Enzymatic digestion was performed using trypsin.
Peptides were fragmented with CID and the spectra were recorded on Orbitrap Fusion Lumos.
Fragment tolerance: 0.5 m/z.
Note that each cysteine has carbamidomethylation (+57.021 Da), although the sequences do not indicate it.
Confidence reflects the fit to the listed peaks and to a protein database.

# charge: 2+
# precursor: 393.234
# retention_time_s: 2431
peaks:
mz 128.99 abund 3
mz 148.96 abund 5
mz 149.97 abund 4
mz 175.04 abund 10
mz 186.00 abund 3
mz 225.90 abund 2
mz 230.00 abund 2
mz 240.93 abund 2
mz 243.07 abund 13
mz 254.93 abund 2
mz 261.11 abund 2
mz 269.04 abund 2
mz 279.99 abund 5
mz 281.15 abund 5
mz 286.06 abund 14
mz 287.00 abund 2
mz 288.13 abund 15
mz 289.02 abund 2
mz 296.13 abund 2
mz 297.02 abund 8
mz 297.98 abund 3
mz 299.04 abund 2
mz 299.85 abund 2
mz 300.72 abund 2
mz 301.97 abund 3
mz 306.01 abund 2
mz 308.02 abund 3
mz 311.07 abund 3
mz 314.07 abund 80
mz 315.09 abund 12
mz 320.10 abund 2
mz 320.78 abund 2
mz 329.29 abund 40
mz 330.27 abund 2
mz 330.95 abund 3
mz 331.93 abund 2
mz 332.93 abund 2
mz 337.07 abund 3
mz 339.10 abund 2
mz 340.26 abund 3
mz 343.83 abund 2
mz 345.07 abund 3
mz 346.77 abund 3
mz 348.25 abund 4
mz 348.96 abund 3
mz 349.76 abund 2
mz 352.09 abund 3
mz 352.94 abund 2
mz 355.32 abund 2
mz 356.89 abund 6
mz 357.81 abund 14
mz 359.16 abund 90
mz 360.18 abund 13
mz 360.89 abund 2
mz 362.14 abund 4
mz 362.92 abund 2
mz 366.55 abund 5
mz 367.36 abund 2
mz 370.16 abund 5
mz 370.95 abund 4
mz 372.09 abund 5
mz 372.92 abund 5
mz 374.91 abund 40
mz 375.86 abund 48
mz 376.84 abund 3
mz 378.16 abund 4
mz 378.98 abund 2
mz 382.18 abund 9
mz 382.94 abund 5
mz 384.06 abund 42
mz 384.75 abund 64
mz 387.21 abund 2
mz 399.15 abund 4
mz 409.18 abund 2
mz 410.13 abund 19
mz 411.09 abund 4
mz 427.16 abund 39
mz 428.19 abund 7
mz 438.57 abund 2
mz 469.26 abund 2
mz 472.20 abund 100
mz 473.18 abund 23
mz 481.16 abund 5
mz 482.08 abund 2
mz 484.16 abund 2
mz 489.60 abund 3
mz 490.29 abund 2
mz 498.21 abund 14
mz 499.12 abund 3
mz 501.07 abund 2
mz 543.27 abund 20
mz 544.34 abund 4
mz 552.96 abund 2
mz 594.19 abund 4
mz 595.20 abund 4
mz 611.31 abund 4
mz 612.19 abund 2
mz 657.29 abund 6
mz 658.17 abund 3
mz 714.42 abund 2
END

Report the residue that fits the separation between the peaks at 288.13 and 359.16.
Difference 71.03, in line with alanine (A) (residue mass 71.04).

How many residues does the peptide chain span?
Number of residues: 8.

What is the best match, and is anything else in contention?
AGNAIALR
Probability: 99%

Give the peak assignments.
175.04 y1
288.13 y2
359.16 y3
472.20 y4
543.27 y5
657.29 y6
329.29 y6^2
357.81 y7^2
128.99 b2
243.07 b3
314.07 b4
427.16 b5
498.21 b6
611.31 b7
297.02 b4-NH3
409.18 b5-H2O
410.13 b5-NH3
481.16 b6-NH3
286.06 a4
384.06 precursor-H2O^2
360.18 y3+i
411.09 b5-NH3+i
428.19 b5+i
473.18 y4+i
482.08 b6-NH3+i
499.12 b6+i
544.34 y5+i
612.19 b7+i
658.17 y6+i

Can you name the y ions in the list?
y1, y2, y3, y4, y5, y6 and y7.